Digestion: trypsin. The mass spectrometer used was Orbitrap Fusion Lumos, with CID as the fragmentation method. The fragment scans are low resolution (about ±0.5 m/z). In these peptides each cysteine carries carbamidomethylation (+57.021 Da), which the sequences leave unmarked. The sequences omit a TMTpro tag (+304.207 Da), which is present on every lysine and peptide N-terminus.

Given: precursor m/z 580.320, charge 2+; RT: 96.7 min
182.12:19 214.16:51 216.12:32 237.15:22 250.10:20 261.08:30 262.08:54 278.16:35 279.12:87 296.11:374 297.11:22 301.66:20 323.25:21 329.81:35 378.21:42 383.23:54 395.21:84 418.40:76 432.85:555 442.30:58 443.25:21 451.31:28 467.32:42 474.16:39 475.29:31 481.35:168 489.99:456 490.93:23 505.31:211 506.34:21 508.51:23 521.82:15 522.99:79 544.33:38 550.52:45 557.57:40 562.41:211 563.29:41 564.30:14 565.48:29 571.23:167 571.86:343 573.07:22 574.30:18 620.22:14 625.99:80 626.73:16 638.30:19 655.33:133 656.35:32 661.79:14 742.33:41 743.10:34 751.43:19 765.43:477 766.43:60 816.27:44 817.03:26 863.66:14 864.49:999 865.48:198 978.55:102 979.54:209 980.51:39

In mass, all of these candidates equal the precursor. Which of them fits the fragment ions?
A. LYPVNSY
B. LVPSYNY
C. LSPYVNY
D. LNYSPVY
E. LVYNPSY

Option: C; peptide: LSPYVNY.

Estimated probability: 98%
Peak assignments:
y1	182.12
y2	296.11
y3	395.21
y5	655.33
y6	742.33
b1	418.40
b2	505.31
b4	765.43
b5	864.49
b6	978.55
y2-H2O	278.16
y2-NH3	279.12
y3-NH3	378.21
precursor-H2O++	571.23
b2 13C	506.34
y5 13C	656.35
b4 13C	766.43
b5 13C	865.48